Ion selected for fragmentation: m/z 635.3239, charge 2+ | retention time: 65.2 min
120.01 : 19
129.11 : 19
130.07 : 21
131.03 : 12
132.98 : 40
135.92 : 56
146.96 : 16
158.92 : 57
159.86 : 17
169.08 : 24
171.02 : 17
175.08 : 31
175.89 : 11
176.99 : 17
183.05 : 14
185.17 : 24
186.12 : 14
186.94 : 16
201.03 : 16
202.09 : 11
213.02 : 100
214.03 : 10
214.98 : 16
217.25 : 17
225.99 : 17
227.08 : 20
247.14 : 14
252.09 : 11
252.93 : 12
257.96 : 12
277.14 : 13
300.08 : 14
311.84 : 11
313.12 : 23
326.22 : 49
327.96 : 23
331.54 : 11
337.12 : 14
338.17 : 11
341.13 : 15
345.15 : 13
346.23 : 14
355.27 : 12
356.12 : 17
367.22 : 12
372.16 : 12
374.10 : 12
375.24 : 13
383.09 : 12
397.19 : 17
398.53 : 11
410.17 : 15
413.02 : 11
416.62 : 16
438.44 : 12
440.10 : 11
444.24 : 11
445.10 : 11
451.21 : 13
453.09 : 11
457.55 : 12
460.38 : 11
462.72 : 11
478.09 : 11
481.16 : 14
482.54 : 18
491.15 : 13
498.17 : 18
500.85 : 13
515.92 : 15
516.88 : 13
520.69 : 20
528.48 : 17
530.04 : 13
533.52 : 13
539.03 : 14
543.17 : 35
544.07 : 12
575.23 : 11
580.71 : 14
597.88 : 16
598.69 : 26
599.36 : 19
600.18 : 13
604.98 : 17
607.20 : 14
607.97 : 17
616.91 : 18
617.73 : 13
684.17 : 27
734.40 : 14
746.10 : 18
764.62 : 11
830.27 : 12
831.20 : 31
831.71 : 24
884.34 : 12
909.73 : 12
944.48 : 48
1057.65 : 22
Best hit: PDIIFWAHDR (99%)
Mods: none
Monoisotopic mass: 1268.6302 Da
Precursor error: +2.4 ppm
Intensity explained: 24%
Bond coverage: 6 of 9
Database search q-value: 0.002
Protein: Maltose/maltodextrin-binding periplasmic protein (malE, P0AEX9)
Position in protein: 83-92
Organism: Escherichia coli
Cleavage: one end was not made by the enzyme
Annotation: Imm-F 120.01; Imm-W 158.92; y1 175.08; a2 185.17; b2 213.02; b3 326.22; y4 498.17; y5 684.17; y6 831.20; y7 944.48; y8 1057.65

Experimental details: Taxonomy: Arabidopsis thaliana. Experimental condition: material: inflorescence. Proteolysis: trypsin. Acquired on Orbitrap Fusion with HCD. Fragments were measured at unit resolution, so match them within 0.5 m/z.